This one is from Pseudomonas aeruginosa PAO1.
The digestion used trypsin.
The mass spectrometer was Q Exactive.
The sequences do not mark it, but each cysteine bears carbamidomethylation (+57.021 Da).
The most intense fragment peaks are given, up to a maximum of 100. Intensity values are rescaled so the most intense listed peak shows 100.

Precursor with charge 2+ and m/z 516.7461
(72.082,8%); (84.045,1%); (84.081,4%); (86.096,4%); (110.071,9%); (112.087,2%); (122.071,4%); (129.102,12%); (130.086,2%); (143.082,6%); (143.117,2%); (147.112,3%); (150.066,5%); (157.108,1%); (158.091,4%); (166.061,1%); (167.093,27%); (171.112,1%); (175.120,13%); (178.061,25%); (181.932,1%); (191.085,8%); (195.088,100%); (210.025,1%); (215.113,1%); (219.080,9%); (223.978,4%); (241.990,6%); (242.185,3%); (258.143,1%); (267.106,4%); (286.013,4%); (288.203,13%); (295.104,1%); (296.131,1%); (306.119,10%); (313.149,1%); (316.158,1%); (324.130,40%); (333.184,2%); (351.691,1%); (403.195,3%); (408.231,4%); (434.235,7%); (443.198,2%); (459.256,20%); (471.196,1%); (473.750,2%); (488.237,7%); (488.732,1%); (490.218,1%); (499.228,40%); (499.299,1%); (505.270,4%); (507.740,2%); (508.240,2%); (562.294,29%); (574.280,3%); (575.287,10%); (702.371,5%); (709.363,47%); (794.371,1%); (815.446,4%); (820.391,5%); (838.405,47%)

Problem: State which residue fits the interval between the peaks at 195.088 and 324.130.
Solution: The spacing comes out at 129.042. That corresponds to glutamate (E), residue mass 129.043.

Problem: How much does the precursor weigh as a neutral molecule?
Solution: It is 1031.478 Da, since (m/z − 1.00728) × 2 gives that value.

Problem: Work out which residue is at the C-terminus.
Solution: R, that is, arginine.

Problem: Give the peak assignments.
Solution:
175.12,y1+
333.18,y3+
434.24,y4+
505.27,y5+
562.29,y6+
709.36,y7+
838.41,y8+
488.24,y9++
195.09,b2+
324.13,b3+
471.20,b4+
157.11,y1-H2O+
158.09,y1-NH3+
215.11,y2-NH3+
316.16,y3-NH3+
820.39,y8-H2O+
306.12,b3-H2O+
167.09,a2+
507.74,parent-H2O++
84.05,imm E-H2O
110.07,imm H
112.09,imm R-NH3
508.24,parent-H2O++ M+1

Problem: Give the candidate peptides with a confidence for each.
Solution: GHEFGATTGR
Confidence: 0.99
Other contenders: -

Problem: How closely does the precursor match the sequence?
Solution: Calculated m/z 516.7465 implies an error of -0.8 ppm.